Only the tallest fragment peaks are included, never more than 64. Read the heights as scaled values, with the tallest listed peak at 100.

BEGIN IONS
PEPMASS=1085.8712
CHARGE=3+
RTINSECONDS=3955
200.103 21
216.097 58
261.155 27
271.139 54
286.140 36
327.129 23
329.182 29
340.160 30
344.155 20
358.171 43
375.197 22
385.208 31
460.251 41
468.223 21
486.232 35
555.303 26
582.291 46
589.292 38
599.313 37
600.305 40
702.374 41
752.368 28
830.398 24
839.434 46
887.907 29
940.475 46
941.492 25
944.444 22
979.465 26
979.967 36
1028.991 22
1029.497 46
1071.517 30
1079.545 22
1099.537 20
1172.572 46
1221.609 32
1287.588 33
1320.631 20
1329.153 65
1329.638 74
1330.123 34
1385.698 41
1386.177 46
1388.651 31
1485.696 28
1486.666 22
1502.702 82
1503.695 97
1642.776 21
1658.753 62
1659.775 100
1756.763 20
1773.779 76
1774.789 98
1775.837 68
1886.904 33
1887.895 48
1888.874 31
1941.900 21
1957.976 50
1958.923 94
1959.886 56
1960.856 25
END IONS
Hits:
1) AAQSQLSQGDLVVAIDGVN(deam)TDTMTHLEAQNK - probable
PTMs: deamidation on N19
Matched intensity: 64%
Measured neutral mass: 3254.592 Da
Residues whose order the peaks leave open: A1-Q3, S7-Q8, G9-L11, G17-V18, A28-Q29, N30-K31
Peak identities: 261.155 [y2], 460.251 [y4], 589.292 [y5], 702.374 [y6], 839.434 [y7], 940.475 [y8], 1071.517 [y9], 1172.572 [y10], 1287.588 [y11], 1388.651 [y12], 1503.695 [y13], 1659.775 [y15], 830.398 [y15++], 1774.789 [y16], 887.907 [y16++], 1887.895 [y17], 944.444 [y17++], 1958.923 [y18], 979.967 [y18++], 1029.497 [y19++], 1221.609 [y23++], 1329.153 [y25++], 1385.698 [y26++], 271.139 [b3], 358.171 [b4], 486.232 [b5], 599.313 [b6], 1099.537 [b11], 286.140 [y5-H2O++], 1486.666 [y13-NH3], 1756.763 [y16-H2O], 1941.900 [y18-NH3], 1320.631 [y25-NH3++], 340.160 [b4-H2O], 468.223 [b5-H2O], 582.291 [b6-NH3], 200.103 [int(AQ)], 216.097 [int(QS)], 329.182 [int(SQL)], 344.155 [int(QSQ)], 385.208 [int(GDLV)]

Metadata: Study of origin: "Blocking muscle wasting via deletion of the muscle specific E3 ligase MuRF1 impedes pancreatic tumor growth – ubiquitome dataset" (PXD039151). The sample material stems from Mus musculus. Experimental condition: material: tibialis anterior muscle (pooled); extract: diGly (K-ε-GG) ubiquitin remnant peptide enrichment. The digestion used trypsin. The spectra come from Orbitrap Fusion Lumos, and fragmentation was by HCD.